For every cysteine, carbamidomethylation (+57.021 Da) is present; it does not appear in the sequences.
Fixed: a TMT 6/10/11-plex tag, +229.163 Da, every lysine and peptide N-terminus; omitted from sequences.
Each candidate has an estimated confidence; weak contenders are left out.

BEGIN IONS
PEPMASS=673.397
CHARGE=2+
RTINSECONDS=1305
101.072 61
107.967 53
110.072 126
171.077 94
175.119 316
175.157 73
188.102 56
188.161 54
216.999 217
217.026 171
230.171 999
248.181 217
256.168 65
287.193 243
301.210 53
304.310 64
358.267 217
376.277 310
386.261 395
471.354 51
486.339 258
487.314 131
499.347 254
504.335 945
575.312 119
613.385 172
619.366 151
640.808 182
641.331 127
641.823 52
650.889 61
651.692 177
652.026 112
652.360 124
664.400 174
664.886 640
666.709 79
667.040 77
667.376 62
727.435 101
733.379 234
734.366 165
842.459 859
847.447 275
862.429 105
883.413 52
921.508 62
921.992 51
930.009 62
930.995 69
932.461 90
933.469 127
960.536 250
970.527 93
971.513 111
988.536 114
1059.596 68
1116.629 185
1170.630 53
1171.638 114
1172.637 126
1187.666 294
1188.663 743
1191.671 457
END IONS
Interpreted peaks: 376.277 (y1 +K); 504.335 (y2 +Q); 619.366 (y3 +D); 847.447 (y5 +NN); 960.536 (y6 +L); 1059.596 (y7 +V); 287.193 (b1 +G); 386.261 (b2 +V); 499.347 (b3 +L); 613.385 (b4 +N); 727.435 (b5 +N); 842.459 (b6 +D); 970.527 (b7 +Q); 487.314 (y2-NH3); 358.267 (a2); 471.354 (a3); 664.400 (precursor-H2O^2); 664.886 (precursor-NH3^2); 101.072 (immonium Q); 230.171 (cleaved tag)
Sequence: GVLNNDQK
Conf.: 99%
Mods: only the fixed ones
From protein: Thrombospondin-4 (Thbs4, P49744)
Precursor neutral mass: 1344.779 Da
Residues whose order the peaks leave open: none

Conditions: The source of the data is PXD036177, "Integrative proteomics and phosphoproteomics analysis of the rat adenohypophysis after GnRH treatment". The sample material stems from Rattus norvegicus. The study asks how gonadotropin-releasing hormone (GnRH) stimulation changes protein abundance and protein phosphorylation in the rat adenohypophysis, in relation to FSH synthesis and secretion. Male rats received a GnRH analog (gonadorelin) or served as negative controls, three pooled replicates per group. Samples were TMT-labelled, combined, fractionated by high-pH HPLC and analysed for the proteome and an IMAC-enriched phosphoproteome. Recorded for this sample: material: adenohypophysis; multiplexed conditions: negative control and GnRH (gonadorelin) treated. The digesting enzyme was trypsin. The measurements used Q Exactive HF as the mass spectrometer and HCD for fragmentation.